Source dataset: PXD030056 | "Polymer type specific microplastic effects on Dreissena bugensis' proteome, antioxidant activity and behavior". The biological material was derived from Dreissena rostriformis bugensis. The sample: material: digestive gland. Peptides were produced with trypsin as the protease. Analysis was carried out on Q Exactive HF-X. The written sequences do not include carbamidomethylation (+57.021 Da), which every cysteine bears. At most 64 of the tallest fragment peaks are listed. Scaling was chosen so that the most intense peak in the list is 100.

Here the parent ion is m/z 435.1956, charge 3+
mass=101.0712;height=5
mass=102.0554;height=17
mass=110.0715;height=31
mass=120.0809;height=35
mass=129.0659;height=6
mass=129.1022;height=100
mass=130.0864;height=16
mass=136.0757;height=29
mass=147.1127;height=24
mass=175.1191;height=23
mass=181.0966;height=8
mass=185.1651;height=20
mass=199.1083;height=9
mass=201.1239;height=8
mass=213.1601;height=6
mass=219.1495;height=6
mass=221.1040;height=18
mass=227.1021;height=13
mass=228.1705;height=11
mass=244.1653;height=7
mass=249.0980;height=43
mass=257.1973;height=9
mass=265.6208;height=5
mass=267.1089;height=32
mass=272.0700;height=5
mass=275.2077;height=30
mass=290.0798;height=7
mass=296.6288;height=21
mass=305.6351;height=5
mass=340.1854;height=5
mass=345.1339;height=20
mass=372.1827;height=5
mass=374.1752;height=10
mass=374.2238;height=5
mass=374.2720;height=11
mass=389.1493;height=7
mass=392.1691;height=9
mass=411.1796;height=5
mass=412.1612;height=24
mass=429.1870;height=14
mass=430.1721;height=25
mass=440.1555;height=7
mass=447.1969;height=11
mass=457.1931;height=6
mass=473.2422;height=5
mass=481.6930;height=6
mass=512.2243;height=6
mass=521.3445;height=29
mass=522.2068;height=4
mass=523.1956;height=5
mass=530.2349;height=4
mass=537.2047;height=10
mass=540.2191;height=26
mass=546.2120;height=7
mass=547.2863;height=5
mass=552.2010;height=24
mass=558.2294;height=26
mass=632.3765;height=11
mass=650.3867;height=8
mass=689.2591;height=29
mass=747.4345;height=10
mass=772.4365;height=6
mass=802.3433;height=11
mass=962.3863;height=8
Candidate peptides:
1. IVECIHCGCR [0.99]
Mods: only the fixed ones
Chemical formula: C51H86N18O16S3
Calculated monoisotopic mass: 1302.5631 Da
Mass error: +1.4 ppm
Backbone bonds with an ion: 7 of 9
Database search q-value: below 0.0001
Source protein: Protein BUD31 homolog (DPMN_035497, A0A9D4RMY5)
Position in protein: 131-140
Observed mass: 1302.565 Da
Order taken from the database: I1-V2, G8-C9
Fragment matches:
175.1191  y1
392.1691  y3
552.2010  y4
689.2591  y5
345.1339  y5^2
802.3433  y6
481.6930  y7^2
546.2120  y8^2
213.1601  b2
537.2047  y8-H2O^2
185.1651  a2
429.1870  prec-H2O^3
389.1493  internal-VEC
411.1796  internal-CIH
540.2191  internal-ECIH
102.0554  Imm-E
110.0715  Imm-H
Looks chimeric with: EHYQPEFVKK (3+), giving y1 147.1127, b2 267.1089, y2 275.2077, b3 430.1721, y4 521.3445, b4 558.2294, y5 650.3867, y6 747.4345